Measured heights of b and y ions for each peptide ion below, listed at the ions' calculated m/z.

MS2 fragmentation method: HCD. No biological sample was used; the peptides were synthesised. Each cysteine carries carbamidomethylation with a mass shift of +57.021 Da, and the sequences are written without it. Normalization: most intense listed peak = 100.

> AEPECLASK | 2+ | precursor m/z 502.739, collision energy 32
147.1128,4% (y1)
201.0870,16% (b2)
234.1448,6% (y2)
305.1819,4% (y3)
402.6996,100% (y7^2+)
418.2660,3% (y4)
578.2966,18% (y5)
707.3392,16% (y6)
804.3920,48% (y7)

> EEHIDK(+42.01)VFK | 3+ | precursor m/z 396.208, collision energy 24
147.1128,43% (y1)
197.1284,5% (y3^2+)
282.1812,7% (y4^2+)
294.1812,100% (y2)
339.6947,1% (y5^2+)
393.2496,44% (y3)
396.1514,18% (b3)
396.2367,26% (y6^2+)
397.6876,2% (b6^2+)
464.7662,8% (y7^2+)
529.2875,4% (y8^2+)
563.3552,21% (y4)
678.3821,41% (y5)
791.4662,4% (y6)
794.3679,4% (b6)

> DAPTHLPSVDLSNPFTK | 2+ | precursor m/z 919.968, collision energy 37
147.1128,13% (y1)
248.1605,36% (y2)
284.1241,10% (b3)
385.1718,7% (b4)
395.2289,15% (y3)
492.2816,100% (y4)
522.2307,76% (b5)
606.3246,26% (y5)
617.3091,11% (b12^2+)
635.3148,58% (b6)
693.3566,22% (y6)
727.8856,5% (y13^2+)
806.4407,19% (y7)
918.4680,6% (b9)
921.4677,15% (y8)
1020.5360,6% (y9)
1033.4949,21% (b10)
1107.5681,8% (y10)
1204.6208,95% (y11)
1317.7048,11% (y12)
1347.6539,11% (b13)